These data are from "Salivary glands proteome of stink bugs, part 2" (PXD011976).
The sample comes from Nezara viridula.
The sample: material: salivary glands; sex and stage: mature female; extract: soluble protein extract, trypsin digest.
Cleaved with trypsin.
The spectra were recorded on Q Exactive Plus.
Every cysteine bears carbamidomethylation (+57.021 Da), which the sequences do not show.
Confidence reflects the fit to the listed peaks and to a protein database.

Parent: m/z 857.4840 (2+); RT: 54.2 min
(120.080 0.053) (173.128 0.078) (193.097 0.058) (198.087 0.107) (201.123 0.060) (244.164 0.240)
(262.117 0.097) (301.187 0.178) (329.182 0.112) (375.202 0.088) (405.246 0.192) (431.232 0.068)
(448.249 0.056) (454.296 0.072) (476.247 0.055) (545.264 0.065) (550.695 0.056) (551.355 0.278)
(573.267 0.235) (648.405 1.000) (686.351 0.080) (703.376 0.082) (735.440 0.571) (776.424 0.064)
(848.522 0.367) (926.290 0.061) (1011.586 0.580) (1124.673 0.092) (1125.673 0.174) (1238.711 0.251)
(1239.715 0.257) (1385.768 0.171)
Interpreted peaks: {"244.164": "y2 +PK", "454.296": "y4 +PL", "551.355": "y5 +P", "648.405": "y6 +P", "735.440": "y7 +S", "848.522": "y8 +I", "1011.586": "y9 +Y", "1124.673": "y10 +L", "1238.711": "y11 +N", "1385.768": "y12 +F", "329.182": "b4", "476.247": "b5 +F", "703.376": "b7 +NL", "198.087": "b3-H2O", "573.267": "b6-NH3", "686.351": "b7-NH3", "301.187": "a4", "173.128": "internal-IS-CO", "201.123": "internal-IS", "262.117": "internal-FN", "375.202": "internal-LFN", "405.246": "internal-PPPL", "120.080": "immonium F", "1239.715": "y11 isotope"}
What it could be:
- ASGLFNLYISPPPLPK (very strong)
Mods: none | Formula: C83H128N18O21 | Theoretical neutral mass: 1712.9501 Da | Share of listed intensity explained: 90% | Bond coverage: 10 of 15 | Protein: Deltamethrin resistance protein prag01 domain-containing protein (NEZAVI_LOCUS11374, A0A9P0MU30) | Measured neutral mass: 1712.953 Da